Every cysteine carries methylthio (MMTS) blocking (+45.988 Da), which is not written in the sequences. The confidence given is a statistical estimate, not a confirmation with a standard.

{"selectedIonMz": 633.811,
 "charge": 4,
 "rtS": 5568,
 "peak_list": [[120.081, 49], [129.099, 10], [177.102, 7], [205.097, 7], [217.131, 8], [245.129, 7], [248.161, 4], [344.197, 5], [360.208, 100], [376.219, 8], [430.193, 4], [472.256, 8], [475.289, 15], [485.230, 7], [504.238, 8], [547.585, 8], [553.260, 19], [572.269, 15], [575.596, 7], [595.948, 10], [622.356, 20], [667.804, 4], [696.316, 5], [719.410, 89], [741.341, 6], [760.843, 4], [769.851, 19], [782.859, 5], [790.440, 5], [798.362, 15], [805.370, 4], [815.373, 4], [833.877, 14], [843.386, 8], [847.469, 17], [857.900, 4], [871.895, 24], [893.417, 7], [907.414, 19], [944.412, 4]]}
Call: KGEDFTHEKDFFGFGAPFVQTK 99%
Formula: C119H166N28O34
Intensity explained: 75%
Bond coverage: 13 of 21
From protein: Uncharacterized protein (POCTA_138.1.T0090058, A0A8S1SCR8)
Location: 4515-4536
Stretches of unproven order: K1-D4, F5-H7, K9-F11, T21-K22
What each peak is:
y6++: 360.208
y6: 719.410
imm F: 120.081
b15++: 871.895
y5: 622.356
b16++: 907.414
b13++: 769.851
y8: 847.469
y4: 475.289
y3: 376.219
PFVQ internal: 472.256
b14++: 843.386
PF internal: 245.129
FG-CO internal: 177.102
FG internal: 205.097
b12++: 741.341
y7: 790.440
PFV internal: 344.197
b4: 430.193
y2: 248.161
b8: 944.412
b13-H2O++: 760.843
b11++: 667.804
b7: 815.373

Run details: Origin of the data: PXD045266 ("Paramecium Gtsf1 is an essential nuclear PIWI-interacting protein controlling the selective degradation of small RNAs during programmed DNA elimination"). Taxonomy: Paramecium triaurelia. Conditions of this sample: strain: 51; material: whole cells; time: about 1.5 h before onset of autogamy; extract: anti-FLAG immunoprecipitation. Proteins were proteolysed with trypsin. The peptides were measured on LTQ Orbitrap Elite.